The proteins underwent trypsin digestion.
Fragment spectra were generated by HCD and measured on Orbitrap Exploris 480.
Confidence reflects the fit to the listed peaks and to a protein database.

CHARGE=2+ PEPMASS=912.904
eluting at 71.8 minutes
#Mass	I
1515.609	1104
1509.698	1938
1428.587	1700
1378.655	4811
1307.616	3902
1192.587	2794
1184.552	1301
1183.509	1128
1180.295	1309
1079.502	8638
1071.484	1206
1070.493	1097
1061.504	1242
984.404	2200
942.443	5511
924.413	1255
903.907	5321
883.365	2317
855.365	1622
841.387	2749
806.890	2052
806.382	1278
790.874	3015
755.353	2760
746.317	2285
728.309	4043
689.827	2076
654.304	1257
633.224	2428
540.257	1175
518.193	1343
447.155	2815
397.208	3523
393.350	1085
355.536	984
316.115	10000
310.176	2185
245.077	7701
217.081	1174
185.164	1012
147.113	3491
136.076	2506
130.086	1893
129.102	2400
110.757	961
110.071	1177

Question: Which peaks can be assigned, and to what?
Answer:
mz,ion
147.11,y1
310.18,y2
397.21,y3
728.31,y6
841.39,y7
942.44,y8
1079.50,y9
540.26,y9 2+
1192.59,y10
1307.62,y11
654.30,y11 2+
1378.66,y12
689.83,y12 2+
1509.70,y13
755.35,y13 2+
790.87,y14 2+
245.08,b2
316.12,b3
447.16,b4
518.19,b5
633.22,b6
746.32,b7
883.37,b8
984.40,b9
1428.59,b13
1515.61,b14
129.10,y1-H2O
130.09,y1-NH3
1061.50,y9-H2O
217.08,a2
855.37,a8
903.91,p-H2O 2+
110.07,immonium H
136.08,immonium Y

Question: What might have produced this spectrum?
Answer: DEAMADLHTLSEDSYK, 0.99

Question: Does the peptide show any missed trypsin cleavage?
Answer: Zero.

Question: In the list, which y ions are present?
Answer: y1, y2, y3, y6, y7, y8, y9, y10, y11, y12, y13 and y14.

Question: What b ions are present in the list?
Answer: b2, b3, b4, b5, b6, b7, b8, b9, b13 and b14.

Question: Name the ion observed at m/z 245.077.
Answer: The ion observed at m/z 245.077 is b2. It represents the first 2 residues (DE), charge 1+.